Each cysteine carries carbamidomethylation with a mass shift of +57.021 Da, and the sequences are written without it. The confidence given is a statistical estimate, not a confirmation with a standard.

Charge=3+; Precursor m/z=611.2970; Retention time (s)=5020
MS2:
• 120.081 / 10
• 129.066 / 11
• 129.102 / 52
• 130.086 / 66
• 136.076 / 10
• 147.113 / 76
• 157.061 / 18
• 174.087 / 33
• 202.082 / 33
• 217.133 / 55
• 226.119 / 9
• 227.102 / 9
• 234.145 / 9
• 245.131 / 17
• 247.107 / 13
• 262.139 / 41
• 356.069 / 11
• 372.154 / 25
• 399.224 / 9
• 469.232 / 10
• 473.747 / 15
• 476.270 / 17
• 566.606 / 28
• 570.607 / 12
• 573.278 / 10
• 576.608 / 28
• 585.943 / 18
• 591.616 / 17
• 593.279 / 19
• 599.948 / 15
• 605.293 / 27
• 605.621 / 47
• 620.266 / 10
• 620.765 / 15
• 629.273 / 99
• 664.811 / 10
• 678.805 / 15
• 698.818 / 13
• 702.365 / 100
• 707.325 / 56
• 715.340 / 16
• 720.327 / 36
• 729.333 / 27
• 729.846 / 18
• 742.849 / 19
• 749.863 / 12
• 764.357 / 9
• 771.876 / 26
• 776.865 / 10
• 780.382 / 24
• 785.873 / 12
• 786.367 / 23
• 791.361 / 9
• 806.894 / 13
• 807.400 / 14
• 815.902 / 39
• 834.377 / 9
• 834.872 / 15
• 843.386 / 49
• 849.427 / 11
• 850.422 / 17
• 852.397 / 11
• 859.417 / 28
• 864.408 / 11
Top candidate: NSATIQFQTLDVTLDK and a calcium ion in place of two protons (+37.947 Da), position not fixed by the fragments (confidence 0.40)
Marked peaks:
Imm-F: 120.081
y1-H2O: 129.102
y1-NH3: 130.086
y1: 147.113
a2: 174.087
b2: 202.082
y2: 262.139
y4: 476.270
y15^3: 573.278
precursor-H2O^3: 605.293
precursor-NH3^3: 605.621
y13-NH3^2: 771.876
y13^2: 780.382
y14-H2O^2: 806.894
y14-H2O^2 M+1: 807.400
y14^2: 815.902
y15^2: 859.417

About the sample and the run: Organism(s): Marchantia polymorpha. The study compares Marchantia polymorpha knock-down mutants of the FERONIA homolog (Mpfer-1) and the MARIS homolog (Mpmri-1) with wild-type Tak-1 and Tak-2 by transcriptomics and proteomics. It asks how these cell wall integrity components regulate defense and abscisic acid responses. Thalli with rhizoids ground, urea/DTT extraction, chloroform-methanol precipitation, trypsin digest; pooled library SCX StageTip fractionation; EASY-nLC 1200 C18 nanoLC, Q Exactive Plus, data-dependent Top15 HCD. The sample: run type: fraction series; material: thallus with rhizoids; pooled conditions: Tak-1, Tak-2, Mpfer-1, Mpmri-1; extract: strong cation exchange fractionation; fraction: SCX fraction 5. Cleavage enzyme: trypsin. Mass spectrometer Q Exactive Plus, fragmentation HCD.